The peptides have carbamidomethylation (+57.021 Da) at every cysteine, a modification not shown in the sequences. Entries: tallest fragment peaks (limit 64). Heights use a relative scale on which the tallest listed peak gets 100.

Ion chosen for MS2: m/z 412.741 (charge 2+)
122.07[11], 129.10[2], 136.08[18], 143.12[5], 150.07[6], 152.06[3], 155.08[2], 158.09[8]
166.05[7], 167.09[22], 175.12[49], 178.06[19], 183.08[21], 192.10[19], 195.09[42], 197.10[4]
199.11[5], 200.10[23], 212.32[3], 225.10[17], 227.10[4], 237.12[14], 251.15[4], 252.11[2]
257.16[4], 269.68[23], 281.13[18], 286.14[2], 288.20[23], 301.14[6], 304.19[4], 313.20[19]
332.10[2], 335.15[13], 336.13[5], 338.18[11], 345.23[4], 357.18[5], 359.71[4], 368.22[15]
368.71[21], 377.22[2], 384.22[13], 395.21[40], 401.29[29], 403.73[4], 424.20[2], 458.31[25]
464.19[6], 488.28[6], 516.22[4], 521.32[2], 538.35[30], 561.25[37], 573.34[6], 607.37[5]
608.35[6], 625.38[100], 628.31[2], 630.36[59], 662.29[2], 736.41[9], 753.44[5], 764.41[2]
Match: AQSHILR
ID confidence: 0.99
Mods: none; Formula: C35H61N13O10; Bond coverage: 6 of 6; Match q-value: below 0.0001; Taxon: Brucella abortus; Precursor neutral mass: 823.467 Da
Labelled peaks:
- 625.38: y(5)
- 175.12: y(1)
- 538.35: y(4)
- 401.29: y(3)
- 269.68: y(4)^2
- 200.10: b(2)
- 288.20: y(2)
- 368.71: y(6)-NH3^2
- 183.08: b(2)-NH3
- 313.20: y(5)^2
- 225.10: SH internal
- 368.22: y(6)-H2O^2
- 338.18: SHI internal
- 736.41: y(6)-NH3
- 158.09: y(1)-NH3
- 608.35: y(5)-NH3
- 753.44: y(6)
- 607.37: y(5)-H2O
- 304.19: y(5)-H2O^2
- 197.10: SH-CO internal
- 251.15: HI internal
- 403.73: parent-H2O^2
- 424.20: b(4)
- 521.32: y(4)-NH3
- 377.22: y(6)^2

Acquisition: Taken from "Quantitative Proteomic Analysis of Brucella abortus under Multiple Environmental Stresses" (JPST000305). Derived from Brucella abortus. Recorded for this sample: strain: 104-M; material: cells. Proteins were digested with trypsin. MS instrument: Q Exactive.